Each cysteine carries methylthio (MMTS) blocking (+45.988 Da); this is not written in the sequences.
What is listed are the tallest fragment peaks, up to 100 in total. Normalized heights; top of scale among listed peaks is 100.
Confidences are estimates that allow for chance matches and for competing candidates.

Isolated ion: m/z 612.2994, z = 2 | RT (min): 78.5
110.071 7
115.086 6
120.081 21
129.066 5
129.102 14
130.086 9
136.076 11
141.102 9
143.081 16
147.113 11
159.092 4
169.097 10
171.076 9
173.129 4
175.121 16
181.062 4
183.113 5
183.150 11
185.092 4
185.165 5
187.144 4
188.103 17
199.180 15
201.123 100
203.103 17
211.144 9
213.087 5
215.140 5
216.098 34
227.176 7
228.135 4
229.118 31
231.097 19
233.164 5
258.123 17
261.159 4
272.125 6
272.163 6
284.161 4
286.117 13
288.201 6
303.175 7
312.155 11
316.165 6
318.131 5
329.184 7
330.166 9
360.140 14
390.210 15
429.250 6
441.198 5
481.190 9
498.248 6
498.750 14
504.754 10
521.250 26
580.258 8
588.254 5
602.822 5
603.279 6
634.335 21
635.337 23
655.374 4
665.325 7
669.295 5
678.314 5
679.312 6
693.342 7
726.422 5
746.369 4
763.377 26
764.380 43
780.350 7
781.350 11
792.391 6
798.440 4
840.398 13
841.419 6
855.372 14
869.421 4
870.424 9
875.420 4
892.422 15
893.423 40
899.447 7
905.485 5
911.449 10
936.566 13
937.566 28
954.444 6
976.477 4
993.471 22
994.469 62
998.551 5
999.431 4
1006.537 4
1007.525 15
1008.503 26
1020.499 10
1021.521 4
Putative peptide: NTPAFLVACNK
Confidence in the match: firm, 99%
PTMs: only the fixed ones
Theoretical neutral mass: 1222.5839 Da
Precursor error: +0.3 ppm
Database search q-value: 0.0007
Marked peaks: 147.113 [y1], 261.159 [y2], 481.190 [y4], 580.258 [y5], 693.342 [y6], 911.449 [y8], 1008.503 [y9], 504.754 [y9²⁺], 216.098 [b2], 129.102 [y1-H2O], 130.086 [y1-NH3], 188.103 [a2], 120.081 [imm. F]
Likely co-fragmented peptide: DITEEIMSGAR [z=2] - 229.118 [b2], 303.175 [y3], 330.166 [b3], 390.210 [y4], 521.250 [y5], 588.254 [b5], 634.335 [y6], 763.377 [y7], 892.422 [y8], 993.471 [y9]

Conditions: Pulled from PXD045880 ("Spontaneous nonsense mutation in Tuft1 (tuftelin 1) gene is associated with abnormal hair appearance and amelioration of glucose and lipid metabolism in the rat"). Species: Rattus norvegicus. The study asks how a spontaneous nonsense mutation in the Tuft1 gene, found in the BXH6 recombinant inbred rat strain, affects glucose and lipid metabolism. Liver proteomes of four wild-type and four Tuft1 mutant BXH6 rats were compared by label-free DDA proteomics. Sample conditions: strain: BXH6 recombinant inbred; material: liver; genotype: Tuft1 nonsense mutant. The proteins had been digested by trypsin. Measured on Orbitrap Exploris 480 (HCD).